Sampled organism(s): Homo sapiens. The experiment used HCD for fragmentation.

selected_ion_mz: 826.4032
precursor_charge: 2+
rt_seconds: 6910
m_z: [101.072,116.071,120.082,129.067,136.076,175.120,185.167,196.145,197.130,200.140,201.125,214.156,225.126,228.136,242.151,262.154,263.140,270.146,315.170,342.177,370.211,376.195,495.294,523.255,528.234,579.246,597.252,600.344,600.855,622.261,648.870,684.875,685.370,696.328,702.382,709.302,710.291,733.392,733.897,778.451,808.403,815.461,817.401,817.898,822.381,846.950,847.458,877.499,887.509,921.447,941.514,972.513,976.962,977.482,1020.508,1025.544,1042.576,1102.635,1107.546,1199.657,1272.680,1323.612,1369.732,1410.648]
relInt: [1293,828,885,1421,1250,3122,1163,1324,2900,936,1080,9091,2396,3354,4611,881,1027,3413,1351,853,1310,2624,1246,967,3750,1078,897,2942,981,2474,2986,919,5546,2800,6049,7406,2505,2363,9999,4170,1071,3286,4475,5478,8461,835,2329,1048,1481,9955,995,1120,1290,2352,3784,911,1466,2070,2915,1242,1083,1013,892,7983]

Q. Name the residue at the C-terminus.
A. Arginine (R)

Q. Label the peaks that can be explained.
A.
| m/z | ion |
|---|---|
| 101.072 | a1 |
| 175.120 | y1 |
| 201.125 | internal-IS |
| 214.156 | a2 |
| 225.126 | b2-NH3 |
| 242.151 | b2 |
| 262.154 | y2 |
| 376.195 | y3 |
| 528.234 | b5-NH3 |
| 622.261 | y5 |
| 709.302 | y6 |
| 817.401 | precursor-H2O++ |
| 817.898 | precursor-NH3++ |
| 822.381 | y7 |
| 921.447 | y8 |
| 1020.508 | y9 |
| 1107.546 | y10 |
| 1323.612 | y12 |
| 1410.648 | y13 |

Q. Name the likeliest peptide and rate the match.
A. QISDTSVVLSMDNSR (strong)

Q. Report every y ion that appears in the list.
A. y1, y2, y3, y5, y6, y7, y8, y9, y10, y12 and y13.

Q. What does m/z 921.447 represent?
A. What appears at m/z 921.447 is y8, namely the last 8 residues (VLSMDNSR), charge 1+.

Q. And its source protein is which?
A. Keratin, type II cytoskeletal 7 (KRT7, P08729), residues 239 to 253 (not unique: other genes encoding it, 1).